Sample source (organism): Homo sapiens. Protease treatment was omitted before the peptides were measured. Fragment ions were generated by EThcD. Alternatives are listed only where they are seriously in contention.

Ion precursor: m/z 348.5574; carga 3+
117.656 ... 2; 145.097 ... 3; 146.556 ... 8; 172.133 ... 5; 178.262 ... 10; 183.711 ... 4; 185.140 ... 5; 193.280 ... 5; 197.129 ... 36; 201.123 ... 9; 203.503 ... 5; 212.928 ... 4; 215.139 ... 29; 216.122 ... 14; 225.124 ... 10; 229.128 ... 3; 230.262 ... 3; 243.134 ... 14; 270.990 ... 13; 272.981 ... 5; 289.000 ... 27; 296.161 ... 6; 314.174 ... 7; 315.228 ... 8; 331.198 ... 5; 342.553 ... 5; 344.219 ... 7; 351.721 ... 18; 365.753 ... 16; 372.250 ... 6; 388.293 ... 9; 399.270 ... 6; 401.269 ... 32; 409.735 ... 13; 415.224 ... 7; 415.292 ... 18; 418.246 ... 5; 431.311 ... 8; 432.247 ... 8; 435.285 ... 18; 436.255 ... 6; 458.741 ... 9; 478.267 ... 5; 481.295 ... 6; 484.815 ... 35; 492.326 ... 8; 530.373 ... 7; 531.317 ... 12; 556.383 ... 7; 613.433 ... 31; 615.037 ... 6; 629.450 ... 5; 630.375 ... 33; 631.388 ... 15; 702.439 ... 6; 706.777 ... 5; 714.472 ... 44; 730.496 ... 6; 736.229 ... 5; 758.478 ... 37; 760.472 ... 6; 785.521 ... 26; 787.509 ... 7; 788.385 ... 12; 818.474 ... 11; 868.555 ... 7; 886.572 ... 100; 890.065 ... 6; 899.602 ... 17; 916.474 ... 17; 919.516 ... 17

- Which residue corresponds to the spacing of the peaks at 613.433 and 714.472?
  Peak-to-peak difference 101.039; matches threonine (T), residue mass 101.048.

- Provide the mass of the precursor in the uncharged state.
  Result 1042.650 Da; calc: (m/z − 1.00728) × 3.

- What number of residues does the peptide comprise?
  It has 9 residues.

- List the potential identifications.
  {"EIATVVKKR": "confident"}

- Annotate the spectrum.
  y3 (431.311), y4 (530.373), y5 (629.450), y5++ (315.228), y6 (730.496), y6++ (365.753), y7++ (401.269), z3 (415.292), z5 (613.433), z6 (714.472), z7 (785.521), b2 (243.134), b3 (314.174), b4 (415.224), b8++ (435.285), c3 (331.198), c4 (432.247), c5 (531.317), c6 (630.375), c7 (758.478), c8 (886.572), z8+H (899.602), b2-H2O (225.124), b3-H2O (296.161), a2 (215.139), parent-H2O+++ (342.553), int TV (201.123)

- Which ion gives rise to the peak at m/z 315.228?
  m/z: 315.228 | Ion: y5++ | Description: the last 5 residues (VVKKR), charge 2+

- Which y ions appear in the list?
  y3, y4, y5, y6 and y7.

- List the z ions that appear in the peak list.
  z3, z5, z6 and z7.